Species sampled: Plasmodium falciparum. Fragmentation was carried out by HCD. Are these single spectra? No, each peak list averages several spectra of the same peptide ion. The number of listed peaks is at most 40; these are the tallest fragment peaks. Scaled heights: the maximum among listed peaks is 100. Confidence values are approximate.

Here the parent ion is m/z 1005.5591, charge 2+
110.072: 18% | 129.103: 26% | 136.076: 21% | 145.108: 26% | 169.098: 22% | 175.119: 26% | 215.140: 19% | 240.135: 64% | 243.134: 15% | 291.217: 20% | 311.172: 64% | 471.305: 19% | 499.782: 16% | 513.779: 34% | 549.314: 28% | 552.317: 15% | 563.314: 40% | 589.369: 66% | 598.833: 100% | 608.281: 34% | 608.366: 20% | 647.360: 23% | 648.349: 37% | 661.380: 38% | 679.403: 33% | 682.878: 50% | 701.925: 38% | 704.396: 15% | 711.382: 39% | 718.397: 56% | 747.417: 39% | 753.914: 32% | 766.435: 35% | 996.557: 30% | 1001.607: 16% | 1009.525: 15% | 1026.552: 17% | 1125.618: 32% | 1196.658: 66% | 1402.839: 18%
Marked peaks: 175.119 = y(1) +R | 589.369 = y(5) | 704.396 = y(6) +D | 1001.607 = y(9) +AIL | 1402.839 = y(11) +K(+144.10)E | 701.925 = y(11)^2 | 608.281 = b(5) | 1009.525 = b(7) +K(+144.10)E | 711.382 = b(11)^2 | 996.557 = precursor-H2O^2 | 145.108 = whole tag
Rank 1: (+144.10)-GFGSDK(+144.10)EAILDIITSR (90%)
Mods: an iTRAQ 4-plex tag on the N-terminus and an iTRAQ 4-plex tag on K6; Elemental formula: C83[13C]6H148N22[15N]2O28; Theoretical neutral mass: 2009.1037 Da; Bonds covered: 5 of 15; Stretches of unproven order: G1-D5, K6-E7, A8-L10, I12-S15